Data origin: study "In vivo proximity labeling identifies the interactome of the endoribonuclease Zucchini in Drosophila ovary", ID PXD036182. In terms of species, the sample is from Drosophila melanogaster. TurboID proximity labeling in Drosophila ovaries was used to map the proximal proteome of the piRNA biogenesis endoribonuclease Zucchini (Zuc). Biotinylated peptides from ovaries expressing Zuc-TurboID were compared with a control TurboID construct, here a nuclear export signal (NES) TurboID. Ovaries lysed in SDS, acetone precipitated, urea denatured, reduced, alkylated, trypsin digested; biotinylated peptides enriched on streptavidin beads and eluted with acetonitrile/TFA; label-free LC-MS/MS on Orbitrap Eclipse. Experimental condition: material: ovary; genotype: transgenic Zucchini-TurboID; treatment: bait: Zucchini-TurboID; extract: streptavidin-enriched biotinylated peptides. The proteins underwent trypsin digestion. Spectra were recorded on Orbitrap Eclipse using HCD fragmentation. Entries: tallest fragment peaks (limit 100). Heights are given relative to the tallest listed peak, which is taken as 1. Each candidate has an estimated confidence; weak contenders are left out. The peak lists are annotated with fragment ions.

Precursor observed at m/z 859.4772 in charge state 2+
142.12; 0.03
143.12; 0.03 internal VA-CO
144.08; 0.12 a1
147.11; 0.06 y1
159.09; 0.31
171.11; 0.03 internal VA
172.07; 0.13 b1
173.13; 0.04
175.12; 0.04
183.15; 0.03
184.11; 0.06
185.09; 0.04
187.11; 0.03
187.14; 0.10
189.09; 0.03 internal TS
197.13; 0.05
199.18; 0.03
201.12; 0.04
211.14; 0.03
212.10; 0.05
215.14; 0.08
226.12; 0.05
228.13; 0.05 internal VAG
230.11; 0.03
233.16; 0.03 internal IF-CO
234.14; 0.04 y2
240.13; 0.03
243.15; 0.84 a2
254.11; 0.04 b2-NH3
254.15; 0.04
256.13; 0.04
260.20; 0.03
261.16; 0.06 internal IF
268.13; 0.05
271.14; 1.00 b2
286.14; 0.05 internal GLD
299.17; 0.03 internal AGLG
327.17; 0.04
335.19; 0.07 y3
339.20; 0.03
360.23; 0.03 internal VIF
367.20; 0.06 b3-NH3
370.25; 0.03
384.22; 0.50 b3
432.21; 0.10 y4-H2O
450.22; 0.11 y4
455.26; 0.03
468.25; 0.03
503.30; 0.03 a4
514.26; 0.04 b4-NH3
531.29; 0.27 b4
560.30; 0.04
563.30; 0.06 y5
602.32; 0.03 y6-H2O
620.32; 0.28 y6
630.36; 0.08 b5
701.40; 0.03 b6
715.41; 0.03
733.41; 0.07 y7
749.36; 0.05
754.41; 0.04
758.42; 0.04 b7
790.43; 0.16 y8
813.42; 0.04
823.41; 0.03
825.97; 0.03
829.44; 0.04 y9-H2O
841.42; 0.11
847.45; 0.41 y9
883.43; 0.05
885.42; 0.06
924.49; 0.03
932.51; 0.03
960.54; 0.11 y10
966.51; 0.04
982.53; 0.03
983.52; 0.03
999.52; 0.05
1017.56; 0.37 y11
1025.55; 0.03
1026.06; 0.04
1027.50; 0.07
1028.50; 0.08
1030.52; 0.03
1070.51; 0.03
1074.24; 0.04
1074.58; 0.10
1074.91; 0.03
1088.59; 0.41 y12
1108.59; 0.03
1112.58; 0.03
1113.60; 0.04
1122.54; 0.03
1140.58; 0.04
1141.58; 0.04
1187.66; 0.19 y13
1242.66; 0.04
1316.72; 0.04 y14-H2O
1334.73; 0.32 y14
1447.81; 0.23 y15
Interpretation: [Carbamidomethyl]-NVIFVAGLGGIGLDTSK - 85%
Modifications: carbamidomethylation on the N-terminus
Monoisotopic mass: 1716.9410 Da
Mass error: -0.7 ppm
Precursor neutral mass: 1716.940 Da
Order not shown by the fragments: none